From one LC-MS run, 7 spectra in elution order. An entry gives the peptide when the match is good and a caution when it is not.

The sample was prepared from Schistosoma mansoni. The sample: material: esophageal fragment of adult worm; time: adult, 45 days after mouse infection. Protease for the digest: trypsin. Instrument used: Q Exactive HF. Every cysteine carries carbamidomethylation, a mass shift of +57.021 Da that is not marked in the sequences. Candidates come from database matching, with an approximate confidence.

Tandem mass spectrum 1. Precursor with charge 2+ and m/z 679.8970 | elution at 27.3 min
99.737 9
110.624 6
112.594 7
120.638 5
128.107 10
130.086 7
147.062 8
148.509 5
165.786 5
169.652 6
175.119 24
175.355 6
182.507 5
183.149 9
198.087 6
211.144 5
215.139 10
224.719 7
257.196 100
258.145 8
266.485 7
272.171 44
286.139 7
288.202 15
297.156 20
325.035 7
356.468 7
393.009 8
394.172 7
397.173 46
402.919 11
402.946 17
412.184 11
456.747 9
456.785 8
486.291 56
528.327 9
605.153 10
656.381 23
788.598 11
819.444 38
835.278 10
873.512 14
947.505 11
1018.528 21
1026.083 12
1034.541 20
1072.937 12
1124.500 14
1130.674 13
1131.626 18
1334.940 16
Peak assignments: 130.086 -> y1-NH3+, 211.144 -> b2-NH3+, 258.145 -> y2-H2O+, 486.291 -> y4+, 873.512 -> b8+, 1018.528 -> y9+, 1131.626 -> y10+
Call: KVLTSTKDPLEK (fairly confident, 90%)
Matched intensity: 17%; Backbone bonds with an ion: 3 of 11

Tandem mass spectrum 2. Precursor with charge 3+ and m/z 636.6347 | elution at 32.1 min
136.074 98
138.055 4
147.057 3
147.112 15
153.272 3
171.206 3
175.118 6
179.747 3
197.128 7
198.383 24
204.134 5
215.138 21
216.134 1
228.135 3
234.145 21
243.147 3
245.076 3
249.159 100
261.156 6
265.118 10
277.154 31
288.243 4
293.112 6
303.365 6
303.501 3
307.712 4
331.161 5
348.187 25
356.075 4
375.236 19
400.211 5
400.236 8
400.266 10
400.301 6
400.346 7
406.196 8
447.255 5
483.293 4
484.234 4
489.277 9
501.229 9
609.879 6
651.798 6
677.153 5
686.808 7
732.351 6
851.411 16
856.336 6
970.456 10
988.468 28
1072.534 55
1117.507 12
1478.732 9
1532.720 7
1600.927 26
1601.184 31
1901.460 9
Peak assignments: 136.074 -> immonium Y, 147.112 -> y1+, 216.134 -> y2-H2O+, 234.145 -> y2+, 249.159 -> a2+, 265.118 -> internal-YE-CO, 277.154 -> b2+, 293.112 -> internal-YE, 331.161 -> y3-NH3+, 348.187 -> y3+, 406.196 -> b3+, 447.255 -> y4+, 651.798 -> y12++, 732.351 -> y7-H2O+, 851.411 -> y8+, 970.456 -> y9-H2O+, 988.468 -> y9+, 1117.507 -> y10+
Call: LYEISGQEHTDTSVNSK (confident, 99%)
Matched intensity: 53%; Backbone bonds with an ion: 10 of 16

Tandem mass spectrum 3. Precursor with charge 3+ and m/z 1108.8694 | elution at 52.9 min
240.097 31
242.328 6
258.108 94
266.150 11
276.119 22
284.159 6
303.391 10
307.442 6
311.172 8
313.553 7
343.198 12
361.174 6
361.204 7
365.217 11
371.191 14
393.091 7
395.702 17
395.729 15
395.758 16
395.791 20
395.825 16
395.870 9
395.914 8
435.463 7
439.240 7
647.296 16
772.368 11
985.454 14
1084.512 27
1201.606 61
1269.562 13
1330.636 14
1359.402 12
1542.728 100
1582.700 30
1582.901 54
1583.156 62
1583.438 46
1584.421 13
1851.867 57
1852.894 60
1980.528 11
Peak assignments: 258.108 -> b3-H2O+, 266.150 -> internal-PVS-H2O, 276.119 -> b3+, 284.159 -> internal-PVS, 311.172 -> internal-VPN, 371.191 -> b4-H2O+, 647.296 -> y5+, 1201.606 -> y10+, 1330.636 -> y11+, 1542.728 -> y13+, 1852.894 -> y16+
Call: TSSIPVSVEESAGEVPNVPDEPKESINEEQK (tentative, 60%) or something else (tentative, 40%)

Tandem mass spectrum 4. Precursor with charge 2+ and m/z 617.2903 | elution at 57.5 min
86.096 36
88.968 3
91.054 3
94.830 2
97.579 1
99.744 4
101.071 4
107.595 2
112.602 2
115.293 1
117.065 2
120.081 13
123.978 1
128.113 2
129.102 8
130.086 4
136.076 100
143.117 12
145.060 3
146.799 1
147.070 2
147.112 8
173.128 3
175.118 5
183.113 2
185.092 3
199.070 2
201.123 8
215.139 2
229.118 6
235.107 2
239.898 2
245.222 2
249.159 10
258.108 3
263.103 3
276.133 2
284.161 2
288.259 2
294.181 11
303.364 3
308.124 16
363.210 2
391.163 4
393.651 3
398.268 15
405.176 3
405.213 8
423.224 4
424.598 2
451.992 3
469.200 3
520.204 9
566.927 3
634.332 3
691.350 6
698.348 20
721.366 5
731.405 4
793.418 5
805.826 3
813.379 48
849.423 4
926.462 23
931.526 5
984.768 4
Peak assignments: 86.096 -> immonium L/I, 101.071 -> immonium Q, 117.065 -> a2+, 120.081 -> immonium F, 129.102 -> y1-H2O+, 130.086 -> y1-NH3+, 136.076 -> immonium Y, 145.060 -> b2+, 147.112 -> y1+, 201.123 -> internal-ID-CO, 229.118 -> internal-ID, 235.107 -> internal-DF-CO, 258.108 -> internal-QE, 263.103 -> internal-DF, 276.133 -> internal-FQ, 294.181 -> y2+, 308.124 -> b3+, 391.163 -> internal-DFQ, 405.176 -> internal-FQE, 405.213 -> y3-H2O+, 423.224 -> y3+, 520.204 -> internal-DFQE, 698.348 -> y5+, 813.379 -> y6+, 926.462 -> y7+
Call: SGYIDFQEFK (confident, 99%)
Matched intensity: 71%; Backbone bonds with an ion: 7 of 9

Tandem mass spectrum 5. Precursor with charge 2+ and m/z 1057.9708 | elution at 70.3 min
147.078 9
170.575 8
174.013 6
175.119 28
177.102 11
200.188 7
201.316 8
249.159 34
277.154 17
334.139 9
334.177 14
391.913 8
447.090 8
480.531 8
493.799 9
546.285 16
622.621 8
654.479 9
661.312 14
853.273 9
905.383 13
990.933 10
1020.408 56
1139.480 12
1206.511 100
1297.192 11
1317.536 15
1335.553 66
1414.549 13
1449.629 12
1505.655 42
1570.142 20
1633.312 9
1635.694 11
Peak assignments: 175.119 -> y1+, 249.159 -> a2+, 277.154 -> b2+, 334.139 -> internal-GFE, 334.177 -> b3+, 546.285 -> y4+, 661.312 -> y5+, 905.383 -> y7+, 1020.408 -> y8+, 1206.511 -> y10+, 1317.536 -> y11-H2O+, 1335.553 -> y11+, 1505.655 -> y13+
Call: YLGFEGLESVDEDDELER (confident, 99%)
Matched intensity: 67%; Backbone bonds with an ion: 10 of 17

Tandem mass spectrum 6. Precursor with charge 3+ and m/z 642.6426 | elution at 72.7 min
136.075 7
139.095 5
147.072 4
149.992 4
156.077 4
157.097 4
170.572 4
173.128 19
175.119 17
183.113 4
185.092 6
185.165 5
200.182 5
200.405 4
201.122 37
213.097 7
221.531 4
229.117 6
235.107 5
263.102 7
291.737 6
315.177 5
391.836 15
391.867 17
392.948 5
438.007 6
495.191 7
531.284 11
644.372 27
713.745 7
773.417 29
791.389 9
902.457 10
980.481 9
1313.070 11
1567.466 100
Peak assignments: 175.119 -> y1+, 235.107 -> a2+, 263.102 -> b2+, 531.284 -> y4+, 644.372 -> y5+, 773.417 -> y6+, 902.457 -> y7+
Call: FDTVLMDTTEELEQVR (fairly confident, 90%)
Matched intensity: 24%; Backbone bonds with an ion: 6 of 15

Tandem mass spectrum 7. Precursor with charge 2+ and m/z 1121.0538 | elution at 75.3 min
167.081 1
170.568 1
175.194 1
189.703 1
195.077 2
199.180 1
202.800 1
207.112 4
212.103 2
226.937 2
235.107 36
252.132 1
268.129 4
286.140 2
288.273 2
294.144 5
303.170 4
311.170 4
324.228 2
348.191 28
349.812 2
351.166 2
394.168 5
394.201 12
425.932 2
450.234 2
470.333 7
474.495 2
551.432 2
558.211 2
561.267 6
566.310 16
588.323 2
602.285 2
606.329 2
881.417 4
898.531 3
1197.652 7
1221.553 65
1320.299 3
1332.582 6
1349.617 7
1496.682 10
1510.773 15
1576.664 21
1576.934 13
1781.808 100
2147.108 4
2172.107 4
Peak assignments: 195.077 -> b2-NH3+, 212.103 -> b2+, 294.144 -> b3-NH3+, 311.170 -> b3+, 351.166 -> b4-NH3+, 470.333 -> y4+, 602.285 -> b6+, 898.531 -> y7+, 1197.652 -> y10+, 1510.773 -> y13+
Call: NPVGFSEPSEPSDWIEPILK (fairly confident, 90%)
Matched intensity: 11%; Backbone bonds with an ion: 7 of 19
Likely co-fragmented peptide: YAIIPSTFQPNEEADFMLR (2+, m/z 1121.54): 235.107 -> b2+, 348.191 -> b3+, 566.310 -> y4+, 881.417 -> y7+, 1221.553 -> y10+, 1349.617 -> y11+, 1496.682 -> y12+, 1781.808 -> y15+